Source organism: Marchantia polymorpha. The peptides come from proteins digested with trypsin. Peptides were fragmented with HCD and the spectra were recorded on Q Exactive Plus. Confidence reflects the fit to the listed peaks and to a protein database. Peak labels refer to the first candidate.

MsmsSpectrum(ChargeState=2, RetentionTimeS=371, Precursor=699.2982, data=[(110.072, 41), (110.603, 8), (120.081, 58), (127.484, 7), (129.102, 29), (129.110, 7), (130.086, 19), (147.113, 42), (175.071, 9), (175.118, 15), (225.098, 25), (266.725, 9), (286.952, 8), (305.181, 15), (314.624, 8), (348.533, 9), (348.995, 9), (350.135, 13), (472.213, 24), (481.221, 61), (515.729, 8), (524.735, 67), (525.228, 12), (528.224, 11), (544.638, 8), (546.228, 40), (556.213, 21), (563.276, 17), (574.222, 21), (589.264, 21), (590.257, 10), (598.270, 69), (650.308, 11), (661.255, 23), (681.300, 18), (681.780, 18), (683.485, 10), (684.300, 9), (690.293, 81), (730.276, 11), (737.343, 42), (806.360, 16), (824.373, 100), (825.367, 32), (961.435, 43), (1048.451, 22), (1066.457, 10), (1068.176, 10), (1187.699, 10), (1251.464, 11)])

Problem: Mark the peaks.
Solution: y1 +K at 147.113; y3 +GT at 305.181; y6 +SGN at 563.276; y7 +S at 650.308; y8 +S at 737.343; y9 +S at 824.373; y10 +H at 961.435; y10(2+) at 481.221; y11 +S at 1048.451; y11(2+) at 524.735; y12(2+) +F at 598.270; b3 +SDF at 350.135; b5 +SH at 574.222; b6 +S at 661.255; y1-H2O at 129.102; y1-NH3 at 130.086; y9-H2O at 806.360; y10-H2O(2+) at 472.213; y11-H2O(2+) at 515.729; y12-H2O(2+) at 589.264; b5-H2O at 556.213; b7-H2O at 730.276; a2 at 175.071; a5 at 546.228; parent-H2O(2+) at 690.293; SH internal at 225.098; H immonium at 110.072; F immonium at 120.081

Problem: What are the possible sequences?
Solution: SDFSHSSSSGNGTK
Assignment confidence: firm, 99%

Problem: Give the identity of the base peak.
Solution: It is y9 at m/z 824.373: the last 9 residues (SSSSGNGTK), charge 1+.

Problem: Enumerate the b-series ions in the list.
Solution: b3, b5 and b6.

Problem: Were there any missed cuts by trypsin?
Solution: Zero.